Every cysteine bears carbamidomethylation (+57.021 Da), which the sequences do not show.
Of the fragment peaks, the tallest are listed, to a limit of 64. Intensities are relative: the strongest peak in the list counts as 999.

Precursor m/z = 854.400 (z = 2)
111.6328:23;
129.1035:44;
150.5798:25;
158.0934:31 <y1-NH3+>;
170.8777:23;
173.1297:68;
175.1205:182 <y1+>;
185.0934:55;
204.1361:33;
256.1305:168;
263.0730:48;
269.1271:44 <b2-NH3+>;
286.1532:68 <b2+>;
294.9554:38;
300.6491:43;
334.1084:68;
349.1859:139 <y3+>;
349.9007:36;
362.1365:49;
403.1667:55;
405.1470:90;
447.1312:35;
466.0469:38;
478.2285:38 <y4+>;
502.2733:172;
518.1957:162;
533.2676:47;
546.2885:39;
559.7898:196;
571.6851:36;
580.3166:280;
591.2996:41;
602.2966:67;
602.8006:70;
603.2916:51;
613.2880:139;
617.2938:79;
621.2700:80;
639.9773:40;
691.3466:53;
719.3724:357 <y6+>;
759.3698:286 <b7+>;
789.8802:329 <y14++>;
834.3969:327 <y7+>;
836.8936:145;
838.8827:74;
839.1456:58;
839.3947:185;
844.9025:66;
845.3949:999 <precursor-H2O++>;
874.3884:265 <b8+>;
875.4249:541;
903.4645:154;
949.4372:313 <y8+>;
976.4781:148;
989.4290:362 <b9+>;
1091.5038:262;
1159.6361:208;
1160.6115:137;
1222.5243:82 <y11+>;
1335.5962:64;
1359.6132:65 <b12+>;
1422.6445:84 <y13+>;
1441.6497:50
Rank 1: Q[+0.9840]RSISADDDLQESSR (confident, 99%)
Monoisotopic mass: 1706.7707 Da; Taxon: Homo sapiens; Measured neutral mass: 1706.785 Da; Residues the ladder does not order: S3-I4, S5-D7, L10-Q11

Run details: This one is from Homo sapiens. The fragments were produced by HCD.